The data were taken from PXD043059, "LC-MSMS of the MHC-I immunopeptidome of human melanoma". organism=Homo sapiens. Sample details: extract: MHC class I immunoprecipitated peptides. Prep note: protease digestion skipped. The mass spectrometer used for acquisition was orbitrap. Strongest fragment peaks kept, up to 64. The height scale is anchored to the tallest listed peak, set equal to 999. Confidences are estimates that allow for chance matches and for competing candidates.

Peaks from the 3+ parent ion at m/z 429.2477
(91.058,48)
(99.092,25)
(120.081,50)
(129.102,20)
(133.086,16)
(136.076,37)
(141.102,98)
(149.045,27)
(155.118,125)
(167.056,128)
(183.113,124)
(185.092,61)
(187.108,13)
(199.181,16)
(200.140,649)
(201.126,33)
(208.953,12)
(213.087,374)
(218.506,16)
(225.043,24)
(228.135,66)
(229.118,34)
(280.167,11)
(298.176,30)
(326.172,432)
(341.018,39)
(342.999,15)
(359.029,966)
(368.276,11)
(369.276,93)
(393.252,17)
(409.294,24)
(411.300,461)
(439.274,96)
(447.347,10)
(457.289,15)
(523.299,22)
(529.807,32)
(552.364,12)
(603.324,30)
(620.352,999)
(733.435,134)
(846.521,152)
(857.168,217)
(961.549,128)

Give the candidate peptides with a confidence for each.
NIPDLLPGRKY (prob. 99%)

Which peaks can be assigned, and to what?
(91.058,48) [?]
(99.092,25) [?]
(120.081,50) [?]
(129.102,20) [?]
(133.086,16) [?]
(136.076,37) [immonium Y]
(141.102,98) [?]
(149.045,27) [?]
(155.118,125) [?]
(167.056,128) [?]
(183.113,124) [?]
(185.092,61) [?]
(187.108,13) [?]
(199.181,16) [?]
(200.140,649) [a2]
(201.126,33) [?]
(208.953,12) [?]
(213.087,374) [?]
(218.506,16) [?]
(225.043,24) [?]
(228.135,66) [b2]
(229.118,34) [?]
(280.167,11) [?]
(298.176,30) [?]
(326.172,432) [IPD internal]
(341.018,39) [?]
(342.999,15) [?]
(359.029,966) [?]
(368.276,11) [?]
(369.276,93) [?]
(393.252,17) [?]
(409.294,24) [?]
(411.300,461) [?]
(439.274,96) [?]
(447.347,10) [?]
(457.289,15) [?]
(523.299,22) [y4]
(529.807,32) [y9(2+)]
(552.364,12) [?]
(603.324,30) [y5-NH3]
(620.352,999) [y5]
(733.435,134) [y6]
(846.521,152) [y7]
(857.168,217) [?]
(961.549,128) [y8]

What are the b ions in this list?
b2.

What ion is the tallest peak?
The peak at m/z 620.352 is assigned to y5, which represents the last 5 residues (PGRKY), charge 1+.

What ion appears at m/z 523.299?
At m/z 523.299 the ion is y4, which denotes the last 4 residues (GRKY), charge 1+.

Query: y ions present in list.
y4, y5, y6, y7, y8 and y9.